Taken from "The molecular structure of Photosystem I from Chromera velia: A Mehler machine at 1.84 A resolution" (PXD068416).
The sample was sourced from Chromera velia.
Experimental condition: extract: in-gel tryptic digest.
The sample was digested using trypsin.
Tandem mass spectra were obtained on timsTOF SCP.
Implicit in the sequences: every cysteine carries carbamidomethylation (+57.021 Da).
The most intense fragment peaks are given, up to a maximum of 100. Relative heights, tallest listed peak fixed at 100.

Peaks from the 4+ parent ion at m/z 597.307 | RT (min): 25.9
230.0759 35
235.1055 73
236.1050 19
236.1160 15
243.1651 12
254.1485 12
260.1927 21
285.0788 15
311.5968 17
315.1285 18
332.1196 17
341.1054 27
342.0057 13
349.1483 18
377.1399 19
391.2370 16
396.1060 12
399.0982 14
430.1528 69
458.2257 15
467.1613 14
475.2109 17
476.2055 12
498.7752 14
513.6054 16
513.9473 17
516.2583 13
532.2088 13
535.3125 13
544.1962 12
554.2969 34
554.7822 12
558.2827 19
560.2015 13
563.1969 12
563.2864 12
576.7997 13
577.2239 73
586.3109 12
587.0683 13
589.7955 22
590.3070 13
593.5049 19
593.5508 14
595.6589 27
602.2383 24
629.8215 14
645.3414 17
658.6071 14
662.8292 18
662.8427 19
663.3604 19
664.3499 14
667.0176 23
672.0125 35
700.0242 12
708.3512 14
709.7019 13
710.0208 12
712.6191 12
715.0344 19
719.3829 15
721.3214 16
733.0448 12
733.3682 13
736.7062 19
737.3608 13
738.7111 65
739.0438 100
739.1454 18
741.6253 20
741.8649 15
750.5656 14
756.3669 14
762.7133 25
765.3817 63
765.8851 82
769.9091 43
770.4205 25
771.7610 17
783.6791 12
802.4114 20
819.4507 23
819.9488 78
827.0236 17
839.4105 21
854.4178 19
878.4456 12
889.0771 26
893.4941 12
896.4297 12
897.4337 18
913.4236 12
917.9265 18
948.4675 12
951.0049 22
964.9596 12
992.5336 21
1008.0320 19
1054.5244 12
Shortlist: {"TAAENDFVTLKKDVDNAYMIK": "confident, 99%"}
Elemental formula: C105H168N26O35S; Share of listed intensity explained: 24%; Bond coverage: 12 of 20; Protein match: Keratin, type II cytoskeletal 2 epidermal (KRT2, P35908); Observed mass: 2385.199 Da
Assigned peaks: 260.1927 -> y_2, 391.2370 -> y_3, 513.6054 -> y_13^3, 554.2969 -> y_4, 589.7955 -> y_10-H2O^2, 595.6589 -> y_15^3, 602.2383 -> b_6, 662.8427 -> y_11^2, 672.0125 -> y_17^3, 708.3512 -> b_13-H2O^2, 715.0344 -> y_18^3, 719.3829 -> y_12^2, 738.7111 -> y_19^3, 739.0438 -> y_19^3 M+1, 769.9091 -> y_13^2, 819.4507 -> y_14^2, 854.4178 -> y_7